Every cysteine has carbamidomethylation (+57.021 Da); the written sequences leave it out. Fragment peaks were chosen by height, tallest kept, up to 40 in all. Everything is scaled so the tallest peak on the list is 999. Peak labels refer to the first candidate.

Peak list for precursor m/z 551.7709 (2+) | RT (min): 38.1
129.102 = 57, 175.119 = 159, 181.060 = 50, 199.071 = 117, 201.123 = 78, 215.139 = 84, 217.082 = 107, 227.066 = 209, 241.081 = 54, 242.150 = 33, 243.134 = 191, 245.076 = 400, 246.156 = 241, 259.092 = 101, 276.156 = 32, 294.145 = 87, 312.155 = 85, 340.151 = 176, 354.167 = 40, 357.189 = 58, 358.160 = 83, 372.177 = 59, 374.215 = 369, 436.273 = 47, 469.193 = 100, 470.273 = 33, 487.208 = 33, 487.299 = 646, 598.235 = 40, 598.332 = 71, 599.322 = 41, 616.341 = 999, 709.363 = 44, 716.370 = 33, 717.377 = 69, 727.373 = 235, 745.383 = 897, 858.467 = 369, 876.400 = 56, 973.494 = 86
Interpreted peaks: y1 = 175.119; y2 = 246.156; y3 = 374.215; y4 = 487.299; y5 = 616.341; y6 = 745.383; y7 = 858.467; y8 = 973.494; b2 = 245.076; b3 = 358.160; b4 = 487.208; y3-NH3 = 357.189; y4-NH3 = 470.273; y5-H2O = 598.332; y6-H2O = 727.373; b2-H2O = 227.066; b3-H2O = 340.151; b4-H2O = 469.193; b5-H2O = 598.235; a2 = 217.082; int(LE-CO) = 215.139; int(EE-H2O) = 241.081; int(LQ) = 242.150; int(LE) = 243.134; int(EE) = 259.092; int(LEE-H2O) = 354.167; int(LEE) = 372.177
Plausible peptides:
1) EDLEELQAR (secure)
PTMs: none; Molecular formula: C45H75N13O19; Calculated monoisotopic mass: 1101.5302 Da; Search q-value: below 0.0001; Protein: NADH-cytochrome b5 reductase 1 (CYB5R1, Q9UHQ9); Location: 224-232; Observed mass: 1101.527 Da; Stretches of unproven order: none

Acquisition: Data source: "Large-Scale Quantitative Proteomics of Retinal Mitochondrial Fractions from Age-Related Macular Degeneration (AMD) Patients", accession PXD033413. Source organism: Homo sapiens. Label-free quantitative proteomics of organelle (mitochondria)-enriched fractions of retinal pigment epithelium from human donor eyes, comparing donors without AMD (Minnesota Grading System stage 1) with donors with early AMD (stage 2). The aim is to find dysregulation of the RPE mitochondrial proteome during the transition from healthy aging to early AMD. Conditions of this sample: material: retinal pigment epithelium, organelle-enriched fraction; clinical group: early AMD (Minnesota Grading System stage 2). Proteolytic enzyme: trypsin. Instrument of acquisition: Orbitrap Fusion Lumos.